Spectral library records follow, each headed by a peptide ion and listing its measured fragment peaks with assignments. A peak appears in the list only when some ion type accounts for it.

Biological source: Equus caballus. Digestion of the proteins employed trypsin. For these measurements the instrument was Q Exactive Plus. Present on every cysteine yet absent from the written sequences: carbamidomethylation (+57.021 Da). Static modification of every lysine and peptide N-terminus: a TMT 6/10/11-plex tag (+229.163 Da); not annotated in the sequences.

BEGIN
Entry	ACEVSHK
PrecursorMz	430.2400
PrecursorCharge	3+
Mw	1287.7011
• 102.055 — 20 "Imm-E"
• 110.071 — 89 "Imm-H"
• 133.043 — 8 "Imm-C(cam)"
• 225.097 — 8 "int SH"
• 230.170 — 100 "tag ion"
• 257.171 — 32 "y2++"
• 273.212 — 10 "a1"
• 300.685 — 9 "y3++"
• 301.208 — 18 "b1"
• 376.275 — 70 "y1"
• 433.246 — 7 "a2"
• 461.238 — 25 "b2"
• 513.334 — 20 "y2"
• 562.284 — 21 "a3"
• 590.279 — 50 "b3"
• 600.366 — 20 "y3"
• 689.348 — 13 "b4"
• 776.377 — 11 "b5"
END
Probability: 99%

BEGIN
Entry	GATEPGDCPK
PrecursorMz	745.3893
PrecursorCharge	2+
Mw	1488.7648
• 230.170 — 100 "tag ion"
• 287.191 — 15 "b1"
• 330.235 — 9 "a2"
• 358.230 — 11 "b2"
• 376.274 — 20 "y1"
• 459.276 — 14 "b3"
• 473.329 — 31 "y2"
• 560.324 — 16 "a4"
• 588.320 — 35 "b4"
• 633.361 — 33 "y3"
• 857.420 — 33 "b7"
• 902.459 — 32 "y6"
• 1017.450 — 9 "b8"
END
Probability: 99%

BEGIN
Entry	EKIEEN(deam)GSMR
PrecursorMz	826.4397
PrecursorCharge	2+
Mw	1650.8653
• 175.119 — 35 "y1"
• 230.170 — 67 "tag ion"
• 359.212 — 10 "b1"
• 450.212 — 100 "y4"
• 565.236 — 12 "y5"
• 601.839 — 10 "b6++"
• 647.335 — 7 "y9++"
• 694.281 — 8 "y6"
• 716.468 — 8 "b2"
• 817.435 — 17 "prec-H2O++"
• 817.932 — 22 "prec-NH3++"
• 958.595 — 8 "b4"
• 1202.666 — 39 "b6"
END
Probability: 99%

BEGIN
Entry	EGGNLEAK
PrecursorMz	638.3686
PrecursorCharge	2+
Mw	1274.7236
• 102.055 — 8 "Imm-E"
• 230.170 — 100 "tag ion"
• 331.217 — 8 "a1"
• 359.212 — 12 "b1"
• 376.275 — 27 "y1"
• 447.314 — 12 "y2"
• 576.357 — 6 "y3"
• 587.296 — 11 "b4"
• 629.363 — 10 "prec-H2O++"
• 700.386 — 5 "b5"
• 829.422 — 12 "b6"
• 900.470 — 6 "b7"
• 917.515 — 10 "y7"
END
Probability: 99%

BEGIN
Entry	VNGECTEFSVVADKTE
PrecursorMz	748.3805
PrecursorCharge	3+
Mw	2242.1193
• 102.055 — 26 "Imm-E"
• 120.081 — 100 "Imm-F"
• 133.043 — 9 "Imm-C(cam)"
• 230.170 — 86 "tag ion"
• 231.095 — 9 "y2-H2O"
• 329.238 — 12 "b1"
• 443.281 — 8 "b2"
• 459.311 — 7 "int KT"
• 500.302 — 9 "b3"
• 606.366 — 21 "y3"
• 629.344 — 29 "b4"
• 721.392 — 20 "y4"
• 789.371 — 15 "b5"
• 792.428 — 40 "y5"
• 890.416 — 12 "b6"
• 891.501 — 26 "y6"
• 1019.466 — 31 "b7"
• 1235.556 — 19 "b9-H2O"
END
Probability: 99%